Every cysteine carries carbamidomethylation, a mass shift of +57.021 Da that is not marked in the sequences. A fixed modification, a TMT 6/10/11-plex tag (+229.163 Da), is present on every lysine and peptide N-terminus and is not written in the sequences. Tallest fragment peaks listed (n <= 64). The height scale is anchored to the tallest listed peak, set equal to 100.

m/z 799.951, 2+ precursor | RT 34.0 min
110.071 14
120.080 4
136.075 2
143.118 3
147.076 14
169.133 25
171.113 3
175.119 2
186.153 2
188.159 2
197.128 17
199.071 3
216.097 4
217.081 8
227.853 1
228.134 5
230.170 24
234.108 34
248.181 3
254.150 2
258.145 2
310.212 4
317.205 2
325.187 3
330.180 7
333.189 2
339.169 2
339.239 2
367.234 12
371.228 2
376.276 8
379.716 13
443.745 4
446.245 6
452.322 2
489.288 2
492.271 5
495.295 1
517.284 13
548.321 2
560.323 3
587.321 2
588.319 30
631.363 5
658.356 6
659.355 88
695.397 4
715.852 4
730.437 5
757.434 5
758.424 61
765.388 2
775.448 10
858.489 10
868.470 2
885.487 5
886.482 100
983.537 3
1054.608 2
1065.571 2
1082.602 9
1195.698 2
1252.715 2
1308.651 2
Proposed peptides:
1. SEAAAVQPVIGISQ (99%)
PTMs: only the fixed ones
Molecular formula: C67[13C]4H120N17[15N]O23
Calculated monoisotopic mass: 1597.8878 Da
Intensity explained: 80%
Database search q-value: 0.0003
Protein: Phosphoinositide-3-kinase-interacting protein 1 (PIK3IP1, Q96FE7)
Location: 141-154
Measured neutral mass: 1597.887 Da
Termini: one end was not made by the enzyme
Order taken from the database: none
Peak assignments: 143.12 = internal AV-CO, 147.08 = y1, 169.13 = internal PV-CO, 171.11 = internal AV, 197.13 = internal PV, 216.10 = y2-H2O, 217.08 = y2-NH3, 228.13 = internal VQ, 230.17 = tag ion, 234.11 = y2, 258.15 = internal GIS, 310.21 = internal PVI, 317.21 = b1, 325.19 = internal VQP, 367.23 = internal PVIG, 371.23 = internal IGIS, 446.25 = b2, 489.29 = a3, 517.28 = b3, 560.32 = a4, 588.32 = b4, 631.36 = a5, 659.36 = b5, 758.42 = b6, 858.49 = a7, 868.47 = b7-H2O, 886.48 = b7, 983.54 = b8, 1054.61 = a9, 1065.57 = b9-NH3, 1082.60 = b9, 1195.70 = b10, 1252.72 = b11

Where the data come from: This sample is of Homo sapiens origin. Sample details: material: vitreous humor. Proteolytic enzyme: trypsin. For these measurements the instrument was Orbitrap Exploris 480 and fragmentation was done by HCD.